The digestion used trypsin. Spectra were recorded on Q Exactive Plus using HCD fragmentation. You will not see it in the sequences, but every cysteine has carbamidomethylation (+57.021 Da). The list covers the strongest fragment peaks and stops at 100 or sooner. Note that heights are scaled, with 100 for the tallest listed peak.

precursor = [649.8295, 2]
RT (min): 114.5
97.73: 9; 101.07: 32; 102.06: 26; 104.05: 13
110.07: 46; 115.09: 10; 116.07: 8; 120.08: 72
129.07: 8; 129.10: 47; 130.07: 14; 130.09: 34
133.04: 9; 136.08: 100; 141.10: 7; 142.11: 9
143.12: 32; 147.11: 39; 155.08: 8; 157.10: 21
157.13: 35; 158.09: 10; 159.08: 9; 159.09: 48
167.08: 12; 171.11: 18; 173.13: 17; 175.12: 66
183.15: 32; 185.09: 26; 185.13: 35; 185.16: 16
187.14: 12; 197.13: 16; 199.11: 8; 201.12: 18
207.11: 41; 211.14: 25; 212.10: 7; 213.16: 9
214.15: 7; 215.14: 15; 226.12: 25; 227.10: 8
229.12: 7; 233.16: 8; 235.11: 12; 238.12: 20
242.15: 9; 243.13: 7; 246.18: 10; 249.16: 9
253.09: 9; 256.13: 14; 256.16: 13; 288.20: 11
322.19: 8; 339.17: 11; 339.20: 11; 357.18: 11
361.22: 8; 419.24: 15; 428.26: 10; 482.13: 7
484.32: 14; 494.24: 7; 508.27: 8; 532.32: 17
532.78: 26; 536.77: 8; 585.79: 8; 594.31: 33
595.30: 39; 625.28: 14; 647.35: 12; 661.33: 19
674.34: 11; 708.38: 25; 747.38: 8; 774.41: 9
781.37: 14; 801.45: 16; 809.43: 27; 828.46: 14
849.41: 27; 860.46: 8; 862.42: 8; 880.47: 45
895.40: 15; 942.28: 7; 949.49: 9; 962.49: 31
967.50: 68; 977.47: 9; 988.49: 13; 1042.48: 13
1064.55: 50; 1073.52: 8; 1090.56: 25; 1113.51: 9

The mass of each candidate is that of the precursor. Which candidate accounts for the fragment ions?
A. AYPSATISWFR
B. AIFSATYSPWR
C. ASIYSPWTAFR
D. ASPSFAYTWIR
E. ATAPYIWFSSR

(A)
Matched b and y ions per candidate: 12 for A, 2 for B, 4 for C, 5 for D and 1 for E.

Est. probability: 99%
Peaks accounted for: imm F at 120.08 | imm Y at 136.08 | y1-NH3+ at 158.09 | imm W at 159.09 | y1+ at 175.12 | a2+ at 207.11 | b2+ at 235.11 | internal PSA-H2O at 238.12 | internal PSA at 256.13 | y2+ at 322.19 | internal PSAT at 357.18 | y3+ at 508.27 | y9++ at 532.78 | y4+ at 595.30 | y5+ at 708.38 | y6+ at 809.43 | y7+ at 880.47 | y8-H2O+ at 949.49 | y8+ at 967.50 | b9+ at 977.47 | y9+ at 1064.55